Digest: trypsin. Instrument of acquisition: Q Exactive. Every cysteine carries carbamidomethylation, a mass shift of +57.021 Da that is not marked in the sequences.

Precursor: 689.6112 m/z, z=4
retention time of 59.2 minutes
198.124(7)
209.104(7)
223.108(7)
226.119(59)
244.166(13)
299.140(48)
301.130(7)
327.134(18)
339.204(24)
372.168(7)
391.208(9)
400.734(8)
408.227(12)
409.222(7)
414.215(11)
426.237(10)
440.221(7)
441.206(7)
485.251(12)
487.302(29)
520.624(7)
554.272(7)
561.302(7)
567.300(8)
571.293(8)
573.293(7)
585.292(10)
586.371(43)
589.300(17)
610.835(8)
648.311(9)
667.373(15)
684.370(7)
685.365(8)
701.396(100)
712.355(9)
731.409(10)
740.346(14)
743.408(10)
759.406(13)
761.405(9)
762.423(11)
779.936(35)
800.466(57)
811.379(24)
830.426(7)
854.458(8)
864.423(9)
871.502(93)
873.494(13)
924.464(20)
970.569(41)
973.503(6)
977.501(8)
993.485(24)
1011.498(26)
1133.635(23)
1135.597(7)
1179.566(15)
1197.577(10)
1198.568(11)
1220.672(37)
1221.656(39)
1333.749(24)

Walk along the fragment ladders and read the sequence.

A precursor at m/z 689.6112 with charge 4+ means a neutral mass of 2754.416 Da.

y series, C-terminal end first, starting from the mass of water plus a proton (19.018):
y2 244.166: +225.148 = a mass that would fit K + P
y4 487.302: +243.136 = a mass that would fit D + K, or R + S
y5 586.371: +99.069 = V
y6 701.396: +115.025 = D
y7 800.466: +99.070 = V
y8 871.502: +71.036 = A
y9 970.569: +99.067 = V
y10 1133.635: +163.066 = Y
y11 1220.672: +87.037 = S
y12 1333.749: +113.077 = L/I
Gap between the last y ion and the whole peptide (MH+): 1421.67 = residues not identified by this step

b ions read from the N-terminal end; the starting point is a proton (1.007):
b2 327.134: +326.127 = maybe Y + Y
b3 440.221: +113.087 = L/I
b5 740.346: +300.125 = a mass that would fit H + Y, or N + W
b6 811.379: +71.033 = A
b7 924.464: +113.085 = L/I
b8 1011.498: +87.034 = S
b9 1197.577: +186.079 = W

The complement of y 1333.749 lies 225.10 from b 1197.577: a mass that would fit P + Q

Result: {326.127}L{300.125}ALSW{225.10}LSYVAVDV{243.136}{225.148}, incomplete where a mass is shown. L = Leu or Ile.

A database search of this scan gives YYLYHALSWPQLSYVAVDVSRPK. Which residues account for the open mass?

326.127 = YY (calculated 326.127)
300.125 = YH (calculated 300.122)
225.10 = PQ (calculated 225.111)
243.136 = SR (calculated 243.133)
225.148 = PK (calculated 225.148)
Peptide mass: 2754.417 Da (calculated).

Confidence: high
Annotation: 701.40 [y6], 871.50 [y8], 226.12 [PQ internal], 800.47 [y7], 299.14 [a2], 586.37 [y5], 970.57 [y9], 1220.67 [y11], 779.94 [y14++], 487.30 [y4], 1011.50 [b8], 1333.75 [y12], 339.20 [PQL internal], 993.49 [b8-H2O], 811.38 [b6], 1133.64 [y10], 924.46 [b7], 327.13 [b2], 589.30 [PQLSY internal], 667.37 [y12++], 1179.57 [b9-H2O], 740.35 [b5], 244.17 [y2], 485.25 [LYHA internal], 414.22 [LYH internal], 1197.58 [b9], 426.24 [PQLS internal], 731.41 [y13++], 685.37 [parent-NH3++++], 400.73 [y7++], 610.84 [y11++], 209.10 [HA internal], 409.22 [HALS internal], 372.17 [YHA internal], 198.12 [PQ-CO internal], 301.13 [YH internal], 440.22 [b3], 684.37 [y6-NH3]